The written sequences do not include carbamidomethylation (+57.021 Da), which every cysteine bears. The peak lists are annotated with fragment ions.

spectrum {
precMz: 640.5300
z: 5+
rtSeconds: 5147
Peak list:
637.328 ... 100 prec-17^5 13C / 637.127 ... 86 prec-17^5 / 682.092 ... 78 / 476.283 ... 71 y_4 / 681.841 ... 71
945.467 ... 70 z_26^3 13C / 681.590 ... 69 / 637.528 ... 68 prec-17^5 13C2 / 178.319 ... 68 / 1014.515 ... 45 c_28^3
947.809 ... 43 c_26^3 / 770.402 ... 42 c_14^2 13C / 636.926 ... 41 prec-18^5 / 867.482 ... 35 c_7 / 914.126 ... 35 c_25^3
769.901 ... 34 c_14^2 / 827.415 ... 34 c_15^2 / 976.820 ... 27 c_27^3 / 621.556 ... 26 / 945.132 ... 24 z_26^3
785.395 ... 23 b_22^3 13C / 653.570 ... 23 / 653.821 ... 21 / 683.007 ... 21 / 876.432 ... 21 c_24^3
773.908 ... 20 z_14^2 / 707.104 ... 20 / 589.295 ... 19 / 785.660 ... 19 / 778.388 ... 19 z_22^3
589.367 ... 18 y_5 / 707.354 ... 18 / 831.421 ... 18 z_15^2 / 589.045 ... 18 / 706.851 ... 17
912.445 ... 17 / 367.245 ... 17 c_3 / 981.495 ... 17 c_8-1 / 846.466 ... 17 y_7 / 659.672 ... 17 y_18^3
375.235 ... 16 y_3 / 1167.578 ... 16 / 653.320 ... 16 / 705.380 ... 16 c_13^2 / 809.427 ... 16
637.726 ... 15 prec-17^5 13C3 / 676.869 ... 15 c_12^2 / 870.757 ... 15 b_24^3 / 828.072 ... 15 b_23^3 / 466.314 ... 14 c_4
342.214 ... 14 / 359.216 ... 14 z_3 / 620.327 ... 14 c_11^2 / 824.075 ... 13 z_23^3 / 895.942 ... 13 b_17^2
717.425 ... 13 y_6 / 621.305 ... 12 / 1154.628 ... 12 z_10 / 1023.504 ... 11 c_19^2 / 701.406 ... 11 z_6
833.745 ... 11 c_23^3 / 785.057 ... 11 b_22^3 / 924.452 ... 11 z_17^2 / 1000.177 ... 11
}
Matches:
#1 VIHVYTHDSIGLGEDGPTHQPVEQLTSLR: 0.99
Modified residues: none
Chemical formula: C140H220N40O46
Share of listed intensity explained: 67%
Backbone bonds with an ion: 18 of 28
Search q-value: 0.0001
Order not shown by the fragments: V1-H3, Y5-T6, D8-G11, G16-P17, T18-H19, Q20-V22

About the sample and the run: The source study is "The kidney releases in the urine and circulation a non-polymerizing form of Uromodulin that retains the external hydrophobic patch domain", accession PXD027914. Conditions of this sample: organism: Homo sapiens; method: Orbitrap Fusion Lumos, trypsin digest, EThcD. For digestion, trypsin was used. Fragmentation was done with EThcD.